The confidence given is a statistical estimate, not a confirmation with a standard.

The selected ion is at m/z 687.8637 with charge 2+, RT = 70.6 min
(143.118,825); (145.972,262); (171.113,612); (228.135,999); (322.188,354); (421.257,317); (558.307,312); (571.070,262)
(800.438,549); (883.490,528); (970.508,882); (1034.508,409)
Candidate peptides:
1. VAGISM[Oxidation]LEHVFR (99%)
PTMs: oxidation on M6
Chemical formula: C61H99N17O17S
Theoretical neutral mass: 1373.7126 Da
Precursor error: +0.2 ppm
Bonds covered: 7 of 11
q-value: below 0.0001
Protein: Bifunctional protein GlmU (glmU, Q04KU2)
Location: 27-38
Organism: Streptococcus pneumoniae
Measured neutral mass: 1373.713 Da
Ions assigned: 143.118 = a(2), 171.113 = b(2), 228.135 = b(3), 322.188 = y(2), 421.257 = y(3), 558.307 = y(4), 800.438 = y(6), 970.508 = y(8)-CH4SO, 1034.508 = y(8)

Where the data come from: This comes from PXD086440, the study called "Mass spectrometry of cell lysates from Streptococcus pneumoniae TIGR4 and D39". Organisms in this study: Streptococcus pneumoniae TIGR4 and Streptococcus pneumoniae D39. Digestion was done with trypsin. Recorded on Q Exactive HF.